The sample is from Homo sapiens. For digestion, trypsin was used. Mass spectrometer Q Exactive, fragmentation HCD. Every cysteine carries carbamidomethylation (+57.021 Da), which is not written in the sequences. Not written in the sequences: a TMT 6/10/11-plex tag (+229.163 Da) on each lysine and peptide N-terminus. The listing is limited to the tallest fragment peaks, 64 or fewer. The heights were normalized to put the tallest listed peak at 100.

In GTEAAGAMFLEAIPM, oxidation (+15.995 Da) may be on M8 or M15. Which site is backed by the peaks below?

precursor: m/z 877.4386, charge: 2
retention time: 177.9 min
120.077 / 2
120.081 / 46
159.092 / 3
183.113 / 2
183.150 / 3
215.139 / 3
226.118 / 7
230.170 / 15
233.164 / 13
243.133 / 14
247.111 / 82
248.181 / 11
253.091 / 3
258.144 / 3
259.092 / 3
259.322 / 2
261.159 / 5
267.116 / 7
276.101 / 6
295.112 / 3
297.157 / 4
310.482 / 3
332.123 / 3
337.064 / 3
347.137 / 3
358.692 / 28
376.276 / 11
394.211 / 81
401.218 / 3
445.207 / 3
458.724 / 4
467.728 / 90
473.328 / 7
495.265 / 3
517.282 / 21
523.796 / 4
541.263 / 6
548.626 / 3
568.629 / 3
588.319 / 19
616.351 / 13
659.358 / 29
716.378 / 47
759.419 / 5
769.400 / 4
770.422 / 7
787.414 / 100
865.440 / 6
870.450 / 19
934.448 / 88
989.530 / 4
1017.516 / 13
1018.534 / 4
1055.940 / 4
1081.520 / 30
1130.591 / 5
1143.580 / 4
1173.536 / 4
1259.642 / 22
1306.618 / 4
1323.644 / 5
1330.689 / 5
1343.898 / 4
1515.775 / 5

The modification is located at M8, i.e. GTEAAGAM(+15.99)FLEAIPM. The ion evidence from y2 at 247.111, b8 at 934.448 and b9 at 1081.520 matches a modified M8 and not a modification on M15.

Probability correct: 0.99
Matched peaks: 247.111: y2 | 517.282: b3 | 588.319: b4 | 659.358: b5 | 716.378: b6 | 787.414: b7 | 934.448: b8 | 1081.520: b9 | 1323.644: b11 | 769.400: b7-H2O | 870.450: b8-CH4SO | 1017.516: b9-CH4SO | 1259.642: b11-CH4SO | 1330.689: b12-CH4SO | 759.419: a7 | 215.139: int LE-CO | 233.164: int FL-CO | 243.133: int LE | 261.159: int FL | 267.116: int M(+15.99)F-CO | 276.101: int GAM(+15.99) | 295.112: int M(+15.99)F | 347.137: int AGAM(+15.99) | 120.081: imm. F | 230.170: tag ion